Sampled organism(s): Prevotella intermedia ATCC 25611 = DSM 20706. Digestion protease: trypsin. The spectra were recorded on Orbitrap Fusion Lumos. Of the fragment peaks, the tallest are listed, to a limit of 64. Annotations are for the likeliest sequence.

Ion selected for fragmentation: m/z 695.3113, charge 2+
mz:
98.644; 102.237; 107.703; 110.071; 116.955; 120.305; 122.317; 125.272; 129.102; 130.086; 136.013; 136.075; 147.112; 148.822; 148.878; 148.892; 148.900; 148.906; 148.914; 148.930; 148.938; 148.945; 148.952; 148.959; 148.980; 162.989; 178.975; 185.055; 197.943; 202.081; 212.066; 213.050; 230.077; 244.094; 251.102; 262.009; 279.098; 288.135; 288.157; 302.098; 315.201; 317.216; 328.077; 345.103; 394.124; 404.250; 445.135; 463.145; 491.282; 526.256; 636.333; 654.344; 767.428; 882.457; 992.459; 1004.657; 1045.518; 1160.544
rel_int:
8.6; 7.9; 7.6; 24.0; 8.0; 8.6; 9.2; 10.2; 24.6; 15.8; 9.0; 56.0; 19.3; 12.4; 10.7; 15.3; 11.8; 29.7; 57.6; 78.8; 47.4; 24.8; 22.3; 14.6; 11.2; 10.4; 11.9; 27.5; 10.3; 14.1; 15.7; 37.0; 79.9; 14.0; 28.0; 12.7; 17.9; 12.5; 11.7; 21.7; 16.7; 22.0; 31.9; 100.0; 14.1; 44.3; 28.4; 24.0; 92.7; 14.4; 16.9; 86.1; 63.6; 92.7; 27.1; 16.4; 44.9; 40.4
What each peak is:
147.112,y1
317.216,y3
404.250,y4
491.282,y5
654.344,y6
767.428,y7
882.457,y8
1045.518,y9
1160.544,y10
230.077,b2
345.103,b3
129.102,y1-H2O
130.086,y1-NH3
636.333,y6-H2O
212.066,b2-H2O
213.050,b2-NH3
328.077,b3-NH3
202.081,a2
251.102,internal YS
279.098,internal DY
394.124,internal DYD
136.075,Y immonium
Leading candidate: DNDYDLYSSGLK
Match confidence: very high
Runners-up: -
Chemical formula: C60H88N14O24; Monoisotopic mass: 1388.6096 Da; Share of listed intensity explained: 58%; Bond coverage: 9 of 11; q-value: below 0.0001